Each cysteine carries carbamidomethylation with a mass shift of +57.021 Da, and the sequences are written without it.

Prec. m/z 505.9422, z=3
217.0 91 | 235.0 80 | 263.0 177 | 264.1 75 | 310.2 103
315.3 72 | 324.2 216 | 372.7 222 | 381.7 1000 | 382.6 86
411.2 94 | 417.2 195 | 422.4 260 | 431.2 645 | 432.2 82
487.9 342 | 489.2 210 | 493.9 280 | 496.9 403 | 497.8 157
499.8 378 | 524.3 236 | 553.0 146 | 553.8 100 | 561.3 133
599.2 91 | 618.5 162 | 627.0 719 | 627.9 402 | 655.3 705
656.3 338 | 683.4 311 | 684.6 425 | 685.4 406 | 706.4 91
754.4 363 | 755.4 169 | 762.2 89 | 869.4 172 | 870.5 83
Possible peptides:
* FDK[+4.0251]DHDVMLFLK[+4.0251] | 99%
Elemental formula: C70H98[2H]8N16O19S; Calculated mass: 1514.8043 Da; Precursor error: +0.3 ppm; Matched intensity: 70%; Backbone bonds with an ion: 10 of 11; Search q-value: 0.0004; Protein's organism: Homo sapiens; Order taken from the database: D4-H5
Peak annotations: a2 (235.0) | b2 (263.0) | b5-H2O 2+ (315.3) | b5 2+ (324.2) | b6-H2O 2+ (372.7) | b6 2+ (381.7) | y3 (411.2) | b7 2+ (431.2) | b8 2+ (496.9) | p-H2O 3+ (499.8) | y4 (524.3) | y9 2+ (561.3) | y10-H2O 2+ or b10-NH3 2+ (618.5) | b10 2+ (627.0) | y5 (655.3) | y5 13C (656.3) | b11 2+ (683.4) | y11 2+ (684.6) | y6 (754.4) | y6 13C (755.4) | b6 (762.2) | y7 (869.4) | y7 13C (870.5)

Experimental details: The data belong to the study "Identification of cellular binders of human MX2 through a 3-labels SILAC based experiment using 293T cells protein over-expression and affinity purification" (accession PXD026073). Sample: Homo sapiens. The sample: strain: 293T; material: cell lysate; extract: streptavidin affinity purification. Proteolytic enzyme: trypsin. Spectra from LTQ Orbitrap Velos. Expect fragment mass errors of up to 0.5 m/z.